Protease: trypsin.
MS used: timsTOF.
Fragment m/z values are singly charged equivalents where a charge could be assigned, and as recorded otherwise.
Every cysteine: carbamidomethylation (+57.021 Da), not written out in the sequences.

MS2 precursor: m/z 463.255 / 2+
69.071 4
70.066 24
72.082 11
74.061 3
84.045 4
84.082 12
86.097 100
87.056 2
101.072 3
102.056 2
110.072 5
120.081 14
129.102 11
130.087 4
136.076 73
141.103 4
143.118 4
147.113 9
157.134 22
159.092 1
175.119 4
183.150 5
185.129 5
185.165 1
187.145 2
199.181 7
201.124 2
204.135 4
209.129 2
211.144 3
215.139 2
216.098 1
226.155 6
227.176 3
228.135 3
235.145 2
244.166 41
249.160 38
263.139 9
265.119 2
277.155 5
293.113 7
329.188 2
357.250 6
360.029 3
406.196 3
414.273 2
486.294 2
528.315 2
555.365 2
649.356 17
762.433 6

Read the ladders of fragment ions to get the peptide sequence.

Precursor m/z 463.255 at 2+ works out to 924.495 Da neutral mass.

y series read C-terminus first; origin at water plus a proton (19.018):
y1 147.113: +128.095 = K
y2 244.166: +97.053 = P
y3 357.250: +113.084 = L/I
y4 486.294: +129.044 = E
y5 649.356: +163.062 = Y
The gap from the last y ion to the whole peptide (MH+) is 276.15, which corresponds to a mass that would fit L/I + Y

Reading, N- to C-terminus: (276.15 Da)YELPK (unresolved stretches are given as masses). Each L may be isoleucine.

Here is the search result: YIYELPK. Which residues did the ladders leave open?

YI weighs 276.147, for the gap of 276.15.
Whole peptide: calculated 924.496 Da, measured 924.495.

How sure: very high
Assigned peaks:
147.113 y1
244.166 y2
357.250 y3
486.294 y4
649.356 y5
277.155 b2
129.102 y1-H2O
130.087 y1-NH3
226.155 y2-H2O
249.160 a2
183.150 LP-CO internal
211.144 LP internal
265.119 YE-CO internal
293.113 YE internal
406.196 IYE internal
70.066 immonium P
84.045 immonium E-H2O
84.082 immonium K-NH3
86.097 immonium L/I
102.056 immonium E
136.076 immonium Y